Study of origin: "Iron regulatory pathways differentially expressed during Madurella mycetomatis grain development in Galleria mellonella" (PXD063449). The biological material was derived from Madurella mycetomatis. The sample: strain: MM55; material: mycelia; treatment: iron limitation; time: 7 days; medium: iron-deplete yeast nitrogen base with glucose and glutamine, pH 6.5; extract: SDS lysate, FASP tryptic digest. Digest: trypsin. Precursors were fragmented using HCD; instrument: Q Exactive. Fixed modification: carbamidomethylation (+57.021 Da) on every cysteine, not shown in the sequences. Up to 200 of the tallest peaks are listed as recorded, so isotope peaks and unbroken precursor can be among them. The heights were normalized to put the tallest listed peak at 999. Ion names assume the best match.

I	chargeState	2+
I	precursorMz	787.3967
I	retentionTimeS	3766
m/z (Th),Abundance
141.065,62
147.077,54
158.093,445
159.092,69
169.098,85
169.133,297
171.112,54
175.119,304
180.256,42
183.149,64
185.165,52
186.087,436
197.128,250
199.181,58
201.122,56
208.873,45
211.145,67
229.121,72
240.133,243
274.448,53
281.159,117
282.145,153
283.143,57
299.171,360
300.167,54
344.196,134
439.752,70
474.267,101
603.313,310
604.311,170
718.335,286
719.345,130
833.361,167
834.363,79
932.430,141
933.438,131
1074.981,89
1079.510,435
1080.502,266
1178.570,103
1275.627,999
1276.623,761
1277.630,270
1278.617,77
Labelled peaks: 175.119 -> y1 +R | 474.267 -> y4 +LAD | 603.313 -> y5 +E | 718.335 -> y6 +D | 833.361 -> y7 +D | 932.430 -> y8 +V | 1079.510 -> y9 +F | 1178.570 -> y10 +V | 1275.627 -> y11 +P | 186.087 -> b2 +NA | 299.171 -> b3 +I | 281.159 -> b3-H2O | 282.145 -> b3-NH3 | 158.093 -> a2 | 169.133 -> internal PV-CO | 183.149 -> internal IP-CO | 197.128 -> internal PV | 211.145 -> internal IP | 344.196 -> internal PVF | 604.311 -> y5 isotope | 834.363 -> y7 isotope | 933.438 -> y8 isotope | 1276.623 -> y11 isotope | 1277.630 -> y11 2nd isotope
Suggested sequence: NAIPVFVDDELADR
Confidence: almost certain
Calculated mass: 1572.7784 Da; Precursor error: +0.3 ppm; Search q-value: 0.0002; Protein's organism: Madurella mycetomatis; Neutral mass: 1572.779 Da; Termini: one end was not made by the enzyme; Order not shown by the fragments: N1-A2, L11-D13